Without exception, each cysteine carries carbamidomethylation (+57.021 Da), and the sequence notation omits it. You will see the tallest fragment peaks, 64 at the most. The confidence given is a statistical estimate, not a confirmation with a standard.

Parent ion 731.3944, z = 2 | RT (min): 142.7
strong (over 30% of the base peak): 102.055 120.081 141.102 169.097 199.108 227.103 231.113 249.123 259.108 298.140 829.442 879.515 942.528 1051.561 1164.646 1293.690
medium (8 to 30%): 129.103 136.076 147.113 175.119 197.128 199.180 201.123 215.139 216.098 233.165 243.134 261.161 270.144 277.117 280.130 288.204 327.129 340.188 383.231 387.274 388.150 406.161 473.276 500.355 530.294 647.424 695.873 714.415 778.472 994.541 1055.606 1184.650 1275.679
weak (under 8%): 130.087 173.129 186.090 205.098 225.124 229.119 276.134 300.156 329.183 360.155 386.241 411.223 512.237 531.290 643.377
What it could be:
- APELGDTMFLVLR, 0.99
Modifications: none; Theoretical neutral mass: 1460.7697 Da; Bonds covered: 12 of 12; From protein: Long chain fatty acid elongase 2 (elo-2, Q9XVQ9); Location: 125-137; Species: Caenorhabditis elegans; Measured neutral mass: 1460.774 Da
Peak labels: 1051.561 y_9, 227.103 int. PE, 169.097 b_2, 298.140 b_3, 1164.646 y_10, 141.102 a_2, 120.081 imm. F, 102.055 imm. E, 879.515 y_7, 199.108 int. PE-CO, 1293.690 y_11, 175.119 y_1, 215.139 int. EL-CO, 994.541 y_8, 340.188 int. PEL, 647.424 y_5, 778.472 y_6, 383.231 a_4, 288.204 y_2, 243.134 int. EL, 280.130 b_3-H2O, 270.144 a_3, 233.165 int. FL-CO, 500.355 y_4, 387.274 y_3, 1275.679 y_11-H2O, 261.161 int. FL, 695.873 y_12²⁺, 512.237 int. PELGD, 300.156 int. ELG, 411.223 b_4, 225.124 int. EL-H2O

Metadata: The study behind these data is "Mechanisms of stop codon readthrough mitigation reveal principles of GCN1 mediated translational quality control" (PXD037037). Species listed for the study: Caenorhabditis elegans and Homo sapiens. Protein cleavage by trypsin. Acquisition: HCD on Q Exactive HF.